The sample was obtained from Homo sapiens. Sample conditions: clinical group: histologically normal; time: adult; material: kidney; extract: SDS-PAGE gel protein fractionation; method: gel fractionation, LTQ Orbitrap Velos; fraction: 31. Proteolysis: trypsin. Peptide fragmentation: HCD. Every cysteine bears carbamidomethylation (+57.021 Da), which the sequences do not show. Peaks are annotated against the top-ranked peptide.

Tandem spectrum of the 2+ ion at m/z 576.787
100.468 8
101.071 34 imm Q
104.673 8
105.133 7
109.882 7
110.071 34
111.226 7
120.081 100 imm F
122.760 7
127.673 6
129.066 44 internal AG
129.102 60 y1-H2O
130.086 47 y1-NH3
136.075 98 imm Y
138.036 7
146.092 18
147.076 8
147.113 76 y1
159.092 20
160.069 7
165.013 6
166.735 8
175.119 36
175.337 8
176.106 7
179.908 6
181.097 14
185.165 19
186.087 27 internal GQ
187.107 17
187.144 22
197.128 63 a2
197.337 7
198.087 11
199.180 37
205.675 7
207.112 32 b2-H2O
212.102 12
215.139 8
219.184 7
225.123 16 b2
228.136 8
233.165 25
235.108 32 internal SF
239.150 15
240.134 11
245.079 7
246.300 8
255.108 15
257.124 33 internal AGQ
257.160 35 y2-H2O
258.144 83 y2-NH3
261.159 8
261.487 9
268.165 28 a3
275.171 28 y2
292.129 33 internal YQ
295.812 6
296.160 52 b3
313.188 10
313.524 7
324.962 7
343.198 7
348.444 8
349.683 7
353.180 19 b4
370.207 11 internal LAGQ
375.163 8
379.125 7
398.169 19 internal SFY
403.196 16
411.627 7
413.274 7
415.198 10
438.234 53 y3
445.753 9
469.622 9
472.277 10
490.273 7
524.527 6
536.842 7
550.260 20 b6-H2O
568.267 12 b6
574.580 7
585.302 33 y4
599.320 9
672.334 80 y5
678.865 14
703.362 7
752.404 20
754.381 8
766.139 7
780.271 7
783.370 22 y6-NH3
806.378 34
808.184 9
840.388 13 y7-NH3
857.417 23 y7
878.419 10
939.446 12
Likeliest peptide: (-17.03)-QLAGQSFYQK (high, 99%)
Modifications: cyclisation to pyroglutamate on the N-terminus; Protein match: Filamin-binding LIM protein 1 (FBLIM1, Q8WUP2); Location: 217-226; Order not shown by the fragments: Q1-L2